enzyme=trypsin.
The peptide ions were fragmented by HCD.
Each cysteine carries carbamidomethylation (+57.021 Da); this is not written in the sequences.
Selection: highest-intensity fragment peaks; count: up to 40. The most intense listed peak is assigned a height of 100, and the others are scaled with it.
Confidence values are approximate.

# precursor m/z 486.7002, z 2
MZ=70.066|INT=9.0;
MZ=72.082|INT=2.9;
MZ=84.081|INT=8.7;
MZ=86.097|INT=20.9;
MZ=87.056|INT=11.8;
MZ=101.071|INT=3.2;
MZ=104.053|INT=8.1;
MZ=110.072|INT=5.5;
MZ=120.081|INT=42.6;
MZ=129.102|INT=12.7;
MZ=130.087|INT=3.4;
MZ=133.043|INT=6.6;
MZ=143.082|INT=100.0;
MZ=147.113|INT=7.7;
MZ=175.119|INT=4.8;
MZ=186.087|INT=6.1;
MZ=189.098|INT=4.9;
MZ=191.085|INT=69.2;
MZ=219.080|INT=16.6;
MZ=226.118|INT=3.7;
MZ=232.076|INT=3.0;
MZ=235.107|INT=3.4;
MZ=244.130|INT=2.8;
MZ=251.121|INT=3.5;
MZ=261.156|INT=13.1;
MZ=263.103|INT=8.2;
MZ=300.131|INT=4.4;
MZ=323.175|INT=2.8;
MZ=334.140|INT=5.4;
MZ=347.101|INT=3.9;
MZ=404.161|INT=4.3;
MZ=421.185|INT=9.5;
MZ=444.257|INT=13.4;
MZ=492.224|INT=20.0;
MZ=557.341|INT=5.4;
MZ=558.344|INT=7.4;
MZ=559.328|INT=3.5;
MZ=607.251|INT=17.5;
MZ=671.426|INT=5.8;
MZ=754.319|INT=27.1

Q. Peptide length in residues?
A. Peptide length = 8 residues.

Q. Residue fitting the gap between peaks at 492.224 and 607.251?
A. A gap of 115.027 fits aspartate (D), residue mass 115.027.

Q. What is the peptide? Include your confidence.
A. SMFDACNK
Probability correct: 99%
Also possible: none in contention

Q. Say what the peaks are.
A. a2 (191.09) | imm. F (120.08) | y6 (754.32) | y4 (492.22) | y5 (607.25) | b2 (219.08) | y2 (261.16) | y1-H2O (129.10) | imm. N (87.06) | y3 (421.19) | imm. K-NH3 (84.08) | internal FD (263.10) | imm. M (104.05) | y1 (147.11) | imm. C(cam) (133.04) | internal FDA (334.14) | y3-NH3 (404.16) | internal DAC (347.10) | y1-NH3 (130.09) | internal FD-CO (235.11) | internal AC (232.08) | y2-NH3 (244.13)

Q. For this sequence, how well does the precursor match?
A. Against the calculated m/z of 486.6993, the error is +1.8 ppm.

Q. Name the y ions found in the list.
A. y1, y2, y3, y4, y5 and y6.

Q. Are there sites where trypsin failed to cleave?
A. No missed sites.

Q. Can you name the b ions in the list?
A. b2.